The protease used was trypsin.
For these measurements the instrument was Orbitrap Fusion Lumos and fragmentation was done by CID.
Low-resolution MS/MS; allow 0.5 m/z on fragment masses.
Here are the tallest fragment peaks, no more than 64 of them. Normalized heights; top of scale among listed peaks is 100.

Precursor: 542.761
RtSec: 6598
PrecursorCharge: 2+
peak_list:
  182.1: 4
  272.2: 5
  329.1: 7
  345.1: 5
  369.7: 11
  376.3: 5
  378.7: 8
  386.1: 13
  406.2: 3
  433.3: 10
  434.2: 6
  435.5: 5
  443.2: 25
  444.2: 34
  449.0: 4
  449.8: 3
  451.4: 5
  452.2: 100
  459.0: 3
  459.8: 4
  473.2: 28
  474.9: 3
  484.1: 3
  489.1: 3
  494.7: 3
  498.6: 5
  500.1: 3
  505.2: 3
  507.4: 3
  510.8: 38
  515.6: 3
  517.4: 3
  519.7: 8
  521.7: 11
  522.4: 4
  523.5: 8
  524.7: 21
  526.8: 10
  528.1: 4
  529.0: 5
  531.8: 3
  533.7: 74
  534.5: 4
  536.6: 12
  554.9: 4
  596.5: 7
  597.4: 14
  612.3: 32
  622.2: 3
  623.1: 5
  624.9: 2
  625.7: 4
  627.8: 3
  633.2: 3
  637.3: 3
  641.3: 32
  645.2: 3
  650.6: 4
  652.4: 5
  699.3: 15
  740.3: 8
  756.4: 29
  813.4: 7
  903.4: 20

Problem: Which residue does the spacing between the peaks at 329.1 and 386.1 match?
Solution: Spacing 57.0 -> glycine (G), residue mass 57.0.

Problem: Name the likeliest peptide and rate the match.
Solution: {"[+229.1629]-DVPASGM[+15.9949]Y": 0.99}

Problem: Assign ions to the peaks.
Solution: 533.7: prec-H2O++ | 444.2: b(2) | 612.3: b(4) | 641.3: y(6) | 756.4: b(6) | 473.2: y(4) | 903.4: b(7) | 699.3: b(5) | 386.1: y(3) | 740.3: y(7) | 329.1: y(2) | 345.1: b(1) | 623.1: y(6)-H2O | 182.1: y(1)